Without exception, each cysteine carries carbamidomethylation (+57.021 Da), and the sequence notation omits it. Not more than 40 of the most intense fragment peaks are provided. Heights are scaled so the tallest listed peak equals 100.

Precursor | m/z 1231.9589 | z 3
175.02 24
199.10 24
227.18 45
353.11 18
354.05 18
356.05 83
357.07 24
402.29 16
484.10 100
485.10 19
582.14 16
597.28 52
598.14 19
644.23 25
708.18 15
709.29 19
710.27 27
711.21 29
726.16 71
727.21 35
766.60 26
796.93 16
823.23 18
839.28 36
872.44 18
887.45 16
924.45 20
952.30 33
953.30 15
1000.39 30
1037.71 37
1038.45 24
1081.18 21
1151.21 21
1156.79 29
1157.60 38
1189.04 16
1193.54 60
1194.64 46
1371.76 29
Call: LLPEEQLEPVCPQSPMAATAPSPHIQLDLENIR
Probability correct: 90%
Chemical formula: C161H261N43O52S2; Monoisotopic mass: 3692.8542 Da; Intensity explained: 40%; From protein: Anastral spindle 2, isoform A (ana2, Q9XZ31); Residues whose order the peaks leave open: P3-E5, P9-C11, P12-S14, P15-A20, P21-I25, L27-D28, L29-E30, N31-I32
Assigned peaks: y1 = 175.02; y3 = 402.29; y5 = 644.23; y7 = 872.44; y8 = 1000.39; y13²⁺ = 766.60; y19²⁺ = 1037.71; y22²⁺ = 1193.54; y25²⁺ = 1371.76; y31³⁺ = 1156.79; b5 = 582.14; b6 = 710.27; b7 = 823.23; b8 = 952.30; a2 = 199.10; b2 or b4²⁺ = 227.18; y20²⁺ or y29³⁺ = 1081.18; b8 isotope = 953.30

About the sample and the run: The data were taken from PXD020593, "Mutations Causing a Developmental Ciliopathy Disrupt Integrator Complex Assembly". The study covers Drosophila melanogaster and Homo sapiens. Experimental condition: strain: S2. The proteins underwent trypsin digestion. Instrument: Orbitrap Fusion. Expect fragment mass errors of up to 0.5 m/z.